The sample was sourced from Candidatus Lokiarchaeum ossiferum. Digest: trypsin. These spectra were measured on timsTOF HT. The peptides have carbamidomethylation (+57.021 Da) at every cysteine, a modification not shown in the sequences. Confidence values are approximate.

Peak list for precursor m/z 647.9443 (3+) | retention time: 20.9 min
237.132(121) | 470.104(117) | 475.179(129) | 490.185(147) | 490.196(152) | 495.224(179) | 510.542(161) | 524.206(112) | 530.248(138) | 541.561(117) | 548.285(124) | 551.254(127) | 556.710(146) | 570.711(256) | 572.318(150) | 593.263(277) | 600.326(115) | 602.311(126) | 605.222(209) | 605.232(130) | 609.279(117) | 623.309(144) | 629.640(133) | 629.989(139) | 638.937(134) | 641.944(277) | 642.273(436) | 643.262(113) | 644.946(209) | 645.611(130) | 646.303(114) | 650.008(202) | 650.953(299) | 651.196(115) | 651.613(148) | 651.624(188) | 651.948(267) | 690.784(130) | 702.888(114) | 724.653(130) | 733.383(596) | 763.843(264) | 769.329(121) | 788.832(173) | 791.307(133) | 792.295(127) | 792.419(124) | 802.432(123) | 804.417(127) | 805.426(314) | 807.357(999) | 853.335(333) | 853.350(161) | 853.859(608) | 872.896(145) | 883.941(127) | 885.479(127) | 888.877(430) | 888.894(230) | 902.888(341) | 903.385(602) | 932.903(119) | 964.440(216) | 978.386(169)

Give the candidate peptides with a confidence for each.
- HVEEACDHCASVADSVR (0.99)

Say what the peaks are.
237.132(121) b2 | 470.104(117) ? | 475.179(129) ? | 490.185(147) ? | 490.196(152) ? | 495.224(179) b4 | 510.542(161) ? | 524.206(112) ? | 530.248(138) y5-NH3 | 541.561(117) ? | 548.285(124) ? | 551.254(127) y10++ | 556.710(146) ? | 570.711(256) ? | 572.318(150) ? | 593.263(277) ? | 600.326(115) ? | 602.311(126) ? | 605.222(209) b10++ | 605.232(130) ? | 609.279(117) ? | 623.309(144) ? | 629.640(133) ? | 629.989(139) ? | 638.937(134) ? | 641.944(277) precursor-H2O+++ | 642.273(436) precursor-NH3+++ | 643.262(113) ? | 644.946(209) ? | 645.611(130) ? | 646.303(114) ? | 650.008(202) ? | 650.953(299) ? | 651.196(115) ? | 651.613(148) ? | 651.624(188) ? | 651.948(267) ? | 690.784(130) ? | 702.888(114) ? | 724.653(130) ? | 733.383(596) y7 | 763.843(264) ? | 769.329(121) ? | 788.832(173) y14++ | 791.307(133) b14++ | 792.295(127) ? | 792.419(124) ? | 802.432(123) ? | 804.417(127) y8 | 805.426(314) ? | 807.357(999) ? | 853.335(333) ? | 853.350(161) y15++ | 853.859(608) ? | 872.896(145) ? | 883.941(127) ? | 885.479(127) ? | 888.877(430) ? | 888.894(230) ? | 902.888(341) y16++ | 903.385(602) y16++ M+1 | 932.903(119) ? | 964.440(216) y9 | 978.386(169) b8

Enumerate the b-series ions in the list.
b2, b4, b8, b10 and b14.

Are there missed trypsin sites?
Count: 0.

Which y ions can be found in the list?
y7, y8, y9, y10, y14, y15 and y16.

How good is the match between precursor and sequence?
Since the calculated m/z is 647.9441, the error works out to +0.3 ppm.